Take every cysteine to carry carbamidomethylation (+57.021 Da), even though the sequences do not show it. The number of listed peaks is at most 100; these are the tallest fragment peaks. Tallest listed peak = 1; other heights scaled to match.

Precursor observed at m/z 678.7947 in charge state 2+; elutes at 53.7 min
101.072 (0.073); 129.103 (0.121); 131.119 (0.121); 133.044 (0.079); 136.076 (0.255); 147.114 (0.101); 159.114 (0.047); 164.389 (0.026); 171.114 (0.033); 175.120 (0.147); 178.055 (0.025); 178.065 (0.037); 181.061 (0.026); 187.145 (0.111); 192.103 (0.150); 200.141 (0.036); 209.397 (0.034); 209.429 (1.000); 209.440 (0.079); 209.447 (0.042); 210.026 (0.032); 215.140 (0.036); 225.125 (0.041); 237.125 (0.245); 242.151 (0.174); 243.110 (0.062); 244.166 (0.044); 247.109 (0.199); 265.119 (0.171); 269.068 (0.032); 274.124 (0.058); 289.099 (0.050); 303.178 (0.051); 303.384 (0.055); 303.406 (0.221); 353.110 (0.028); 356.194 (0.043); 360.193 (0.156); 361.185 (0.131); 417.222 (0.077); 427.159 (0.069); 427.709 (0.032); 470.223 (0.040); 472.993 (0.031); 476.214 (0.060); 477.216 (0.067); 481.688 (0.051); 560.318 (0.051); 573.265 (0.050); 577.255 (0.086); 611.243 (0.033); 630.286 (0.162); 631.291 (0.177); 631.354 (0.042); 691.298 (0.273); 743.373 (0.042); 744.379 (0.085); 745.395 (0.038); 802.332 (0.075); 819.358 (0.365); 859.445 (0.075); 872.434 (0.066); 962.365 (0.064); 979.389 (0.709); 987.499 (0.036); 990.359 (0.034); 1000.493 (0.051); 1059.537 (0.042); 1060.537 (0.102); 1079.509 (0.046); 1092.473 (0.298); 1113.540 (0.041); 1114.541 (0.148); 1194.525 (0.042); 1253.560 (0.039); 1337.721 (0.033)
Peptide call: YTICQNCNQR
Reliability: 99%
Elemental formula: C53H85N19O19S2
Backbone bonds with an ion: 8 of 9
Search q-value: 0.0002
Neutral mass: 1355.575 Da
Annotated peaks:
101.072 → imm. Q
133.044 → imm. C(cam)
136.076 → imm. Y
175.120 → y1
237.125 → a2
247.109 → b2-H2O
265.119 → b2
303.178 → y2
360.193 → b3-H2O
417.222 → y3
481.688 → y7-NH3^2+
577.255 → y4
691.298 → y5
802.332 → y6-NH3
819.358 → y6
962.365 → y7-NH3
979.389 → y7
1092.473 → y8

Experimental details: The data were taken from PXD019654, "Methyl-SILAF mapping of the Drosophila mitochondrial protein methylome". The specimen is from Drosophila melanogaster. enzyme=trypsin. Fragmented using HCD.